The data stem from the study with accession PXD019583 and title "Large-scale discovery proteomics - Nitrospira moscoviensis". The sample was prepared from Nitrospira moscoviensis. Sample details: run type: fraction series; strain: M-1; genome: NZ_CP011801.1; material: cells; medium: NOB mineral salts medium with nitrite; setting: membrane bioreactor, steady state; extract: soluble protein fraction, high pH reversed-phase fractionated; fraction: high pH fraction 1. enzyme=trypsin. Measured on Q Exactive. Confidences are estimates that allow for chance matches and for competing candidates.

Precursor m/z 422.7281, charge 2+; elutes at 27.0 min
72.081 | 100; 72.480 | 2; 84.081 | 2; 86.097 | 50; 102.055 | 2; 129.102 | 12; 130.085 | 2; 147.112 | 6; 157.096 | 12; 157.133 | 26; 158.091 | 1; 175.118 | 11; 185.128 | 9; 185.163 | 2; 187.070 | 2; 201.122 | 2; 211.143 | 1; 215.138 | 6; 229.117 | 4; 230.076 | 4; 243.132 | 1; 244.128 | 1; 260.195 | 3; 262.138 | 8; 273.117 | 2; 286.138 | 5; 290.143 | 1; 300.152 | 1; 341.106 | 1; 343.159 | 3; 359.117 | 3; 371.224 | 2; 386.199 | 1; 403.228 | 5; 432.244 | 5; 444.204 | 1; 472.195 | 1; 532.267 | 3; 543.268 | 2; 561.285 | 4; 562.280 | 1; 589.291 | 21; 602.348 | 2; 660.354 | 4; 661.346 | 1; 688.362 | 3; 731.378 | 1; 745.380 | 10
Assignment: VGVGELDR, probability 99%
Modified residues: none
Chemical formula: C35H61N11O13
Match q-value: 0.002
Species: Nitrospira moscoviensis
Ion assignments: 72.081 immonium V, 86.097 immonium L/I, 102.055 immonium E, 129.102 a2+, 157.096 b2+, 158.091 y1-NH3+, 175.118 y1+, 187.070 internal GE, 201.122 internal LD-CO, 215.138 internal EL-CO, 229.117 internal LD, 243.132 internal EL, 273.117 y2-NH3+, 286.138 internal VGE, 290.143 y2+, 300.152 internal GEL, 343.159 internal GVGE, 386.199 y3-NH3+, 403.228 y3+, 532.267 y4+, 589.291 y5+, 688.362 y6+, 745.380 y7+